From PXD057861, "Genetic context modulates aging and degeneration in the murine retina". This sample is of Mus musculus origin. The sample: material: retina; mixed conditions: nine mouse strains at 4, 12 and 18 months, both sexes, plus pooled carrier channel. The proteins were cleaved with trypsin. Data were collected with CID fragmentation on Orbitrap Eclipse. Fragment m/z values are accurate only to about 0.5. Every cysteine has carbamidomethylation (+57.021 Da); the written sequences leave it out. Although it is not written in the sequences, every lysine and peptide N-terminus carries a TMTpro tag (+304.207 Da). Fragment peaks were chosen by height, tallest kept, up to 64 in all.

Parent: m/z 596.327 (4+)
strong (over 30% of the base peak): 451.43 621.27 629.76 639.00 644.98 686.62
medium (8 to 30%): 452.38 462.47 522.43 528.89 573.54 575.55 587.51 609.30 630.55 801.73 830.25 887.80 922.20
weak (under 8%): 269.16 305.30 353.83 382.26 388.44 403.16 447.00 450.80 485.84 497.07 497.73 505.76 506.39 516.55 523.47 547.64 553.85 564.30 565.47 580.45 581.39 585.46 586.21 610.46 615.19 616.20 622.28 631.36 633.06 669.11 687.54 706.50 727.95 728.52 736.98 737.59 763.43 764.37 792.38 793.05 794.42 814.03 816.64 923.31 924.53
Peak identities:
451.43: y_1
522.43: y_2
609.30: y_3
573.54: b_7 2+
629.76: b_8 2+
686.62: b_9 2+
801.73: b_11 2+
830.25: b_12 2+
887.80: b_13 2+
763.43: y_5-H2O
922.20: b_14-H2O 2+
452.38: y_1 iso1
523.47: y_2 iso1
610.46: y_3 iso1
Best candidate: HSLECTLILTEGDSAK, 99%
Formula: C90[13C]14H174N22[15N]4O34S
Matched intensity: 35%
Bonds covered: 8 of 15
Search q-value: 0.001
Source protein: DNA topoisomerase 2-beta (Top2b, Q64511)
Residues: 460-475
Measured neutral mass: 2381.279 Da
Stretches of unproven order: H1-L7, T10-E11